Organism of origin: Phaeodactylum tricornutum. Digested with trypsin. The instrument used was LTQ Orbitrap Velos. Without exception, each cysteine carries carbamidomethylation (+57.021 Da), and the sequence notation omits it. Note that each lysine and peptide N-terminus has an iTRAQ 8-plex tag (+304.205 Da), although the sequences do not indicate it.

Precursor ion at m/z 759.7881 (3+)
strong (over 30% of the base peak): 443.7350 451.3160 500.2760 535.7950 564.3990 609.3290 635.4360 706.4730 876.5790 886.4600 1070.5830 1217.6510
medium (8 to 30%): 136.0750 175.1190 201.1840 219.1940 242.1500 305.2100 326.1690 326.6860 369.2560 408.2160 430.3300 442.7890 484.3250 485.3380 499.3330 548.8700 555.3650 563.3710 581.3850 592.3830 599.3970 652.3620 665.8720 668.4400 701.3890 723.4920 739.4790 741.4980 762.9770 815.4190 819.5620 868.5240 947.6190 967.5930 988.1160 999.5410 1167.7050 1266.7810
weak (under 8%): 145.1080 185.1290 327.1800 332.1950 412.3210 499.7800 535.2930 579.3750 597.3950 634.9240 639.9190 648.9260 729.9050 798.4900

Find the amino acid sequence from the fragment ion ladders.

At charge 3+, a precursor m/z of 759.7881 gives a neutral mass of 2276.342 Da.

From the C-terminus, the y series, with water plus one proton (19.018) as its origin:
y1 451.3160: +432.2982 = K(+304.21)
y2 564.3990: +113.0830 = L/I
y3 635.4360: +71.0370 = A
y4 706.4730: +71.0370 = A
y5 819.5620: +113.0890 = L/I
y6 876.5790: +57.0170 = G
y7 947.6190: +71.0400 = A
Difference between MH+ and the last y ion: 1329.73 = a stretch of undetermined residues

Series: b; read from: N-terminus; start: a proton (1.007):
b(n) 652.3620: +651.3547 = a stretch of undetermined residues
b(n) 815.4190: +163.0570 = Y
b(n) 886.4600: +71.0410 = A
b(n) 999.5410: +113.0810 = L/I
b(n) 1070.5830: +71.0420 = A
b(n) 1217.6510: +147.0680 = F

Between the cleavages of b 1217.6510 and y 947.6190, by the precursor mass: 113.09 = L/I

Together the steps give [651.3547 Da]YALAFLAGLAALK, with each open stretch written as its mass. I and L are not distinguished.

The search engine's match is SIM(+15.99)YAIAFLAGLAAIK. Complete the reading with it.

The gap of 651.3547 is (+304.21)-SIM(+15.99), calculated 651.357.
Calculated mass 2276.343 Da; observed 2276.342 Da.

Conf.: very high, 99%
Ions assigned:
451.3160: y1
564.3990: y2
635.4360: y3
706.4730: y4
819.5620: y5
876.5790: y6
947.6190: y7
652.3620: b3
815.4190: b4
886.4600: b5
999.5410: b6
1070.5830: b7
1217.6510: b8
242.1500: int. LAG
332.1950: int. IAF
136.0750: immonium Y
305.2100: whole tag